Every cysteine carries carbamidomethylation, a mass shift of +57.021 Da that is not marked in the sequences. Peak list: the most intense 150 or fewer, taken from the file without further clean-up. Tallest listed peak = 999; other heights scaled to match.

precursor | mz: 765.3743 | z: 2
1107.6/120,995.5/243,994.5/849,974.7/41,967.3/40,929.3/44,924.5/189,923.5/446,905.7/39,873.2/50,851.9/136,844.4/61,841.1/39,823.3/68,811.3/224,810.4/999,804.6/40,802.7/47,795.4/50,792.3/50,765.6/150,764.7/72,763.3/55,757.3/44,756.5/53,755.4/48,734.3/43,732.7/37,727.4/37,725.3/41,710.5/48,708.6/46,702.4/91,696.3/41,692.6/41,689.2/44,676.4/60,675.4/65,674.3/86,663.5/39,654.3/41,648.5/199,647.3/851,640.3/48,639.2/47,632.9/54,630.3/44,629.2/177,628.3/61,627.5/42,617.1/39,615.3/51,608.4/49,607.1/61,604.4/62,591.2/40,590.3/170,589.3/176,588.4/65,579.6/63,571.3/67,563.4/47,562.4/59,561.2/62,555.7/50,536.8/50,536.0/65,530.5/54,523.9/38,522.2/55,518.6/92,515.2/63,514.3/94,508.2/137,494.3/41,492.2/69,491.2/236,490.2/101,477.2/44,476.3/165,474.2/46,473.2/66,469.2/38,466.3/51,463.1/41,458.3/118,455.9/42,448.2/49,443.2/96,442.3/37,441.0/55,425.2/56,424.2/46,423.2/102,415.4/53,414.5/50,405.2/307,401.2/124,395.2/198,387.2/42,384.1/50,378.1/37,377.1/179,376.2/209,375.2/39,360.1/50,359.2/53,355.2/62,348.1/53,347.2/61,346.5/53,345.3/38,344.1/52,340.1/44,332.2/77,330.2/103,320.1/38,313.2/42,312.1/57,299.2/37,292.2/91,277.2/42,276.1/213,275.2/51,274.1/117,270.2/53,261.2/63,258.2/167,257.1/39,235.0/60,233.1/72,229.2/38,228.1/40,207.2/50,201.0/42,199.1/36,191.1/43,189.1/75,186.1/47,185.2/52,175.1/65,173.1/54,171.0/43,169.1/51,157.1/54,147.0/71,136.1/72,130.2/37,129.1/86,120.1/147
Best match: MGSFIALYGVDNSR
Match probability: 99%
PTMs: none | Molecular formula: C67H104N18O21S | Calculated mass: 1528.7344 Da | Error: -0.2 ppm | Share of listed intensity explained: 47% | Backbone bonds with an ion: 10 of 13 | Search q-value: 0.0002 | Precursor neutral mass: 1528.734 Da | Order not shown by the fragments: M1-G2, G9-V10, N12-S13
Labelled peaks:
120.1	immonium F
136.1	immonium Y
171.0	b2-H2O
175.1	y1
189.1	b2
258.2	b3-H2O
276.1	b3
359.2	y3-NH3
376.2	y3
395.2	a4
405.2	b4-H2O
423.2	b4
491.2	y4
492.2	y4 M+1
508.2	a5
589.3	b6-H2O
647.3	y6
648.5	y6 M+1
702.4	b7-H2O
810.4	y7
811.3	y7 M+1
923.5	y8
924.5	y8 M+1
994.5	y9
995.5	y9 M+1
1107.6	y10

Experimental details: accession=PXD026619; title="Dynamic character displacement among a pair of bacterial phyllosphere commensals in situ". The study's record names Rhizobium sp. Leaf68 and Sphingomonas sp. Leaf257. Cell pellets lysed in urea with sonication, reduced, alkylated, trypsin digested, C18 desalted; analysed by nanoUPLC on Orbitrap Fusion Tribrid, 3% ACN/0.1% FA resolubilization. Cleavage enzyme: trypsin. Instrument: Orbitrap Fusion; fragmentation: HCD. Low-resolution MS/MS; allow 0.5 m/z on fragment masses.